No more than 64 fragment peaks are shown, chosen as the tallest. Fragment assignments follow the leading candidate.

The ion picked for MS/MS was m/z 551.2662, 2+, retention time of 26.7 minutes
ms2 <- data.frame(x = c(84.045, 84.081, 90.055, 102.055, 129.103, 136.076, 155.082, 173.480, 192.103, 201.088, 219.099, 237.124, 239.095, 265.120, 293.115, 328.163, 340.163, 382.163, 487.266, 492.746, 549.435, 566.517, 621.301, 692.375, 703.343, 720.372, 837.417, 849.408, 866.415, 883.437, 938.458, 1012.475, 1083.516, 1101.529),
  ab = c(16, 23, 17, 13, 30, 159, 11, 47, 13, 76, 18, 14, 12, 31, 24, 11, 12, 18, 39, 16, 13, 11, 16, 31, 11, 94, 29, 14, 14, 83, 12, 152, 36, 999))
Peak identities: 90.055 y1 +A; 219.099 y2 +E; 382.163 y3 +Y; 837.417 y7; 938.458 y8 +T; 265.120 b2 +YT; 621.301 b5 +KNN; 720.372 b6 +V; 883.437 b7 +Y; 1012.475 b8 +E; 201.088 y2-H2O; 703.343 b6-NH3; 866.415 b7-NH3; 237.124 a2; 692.375 a6; 1101.529 p; 328.163 int NNV; 84.045 Imm-E-H2O; 84.081 Imm-K-NH3; 102.055 Imm-E; 136.076 Imm-Y
Best candidate: YTKNNVYEA
Confidence: 0.99
Could also be: nothing close
Calculated mass: 1100.5138 Da
Error: +3.6 ppm
Share of listed intensity explained: 87%
Backbone bonds with an ion: 6 of 8
Taxon: Homo sapiens
Measured neutral mass: 1100.518 Da

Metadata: In terms of species, the sample is from Homo sapiens. Recorded for this sample: run type: fraction series; strain: SK-N-MC expressing HLA-A*02:01; material: cells; health: Ewing sarcoma; treatment: untreated; extract: HLA class I peptides (bb7.2 immunoprecipitation); fraction: 9. These are peptides measured without any protease digest. Which instrument? Orbitrap Fusion.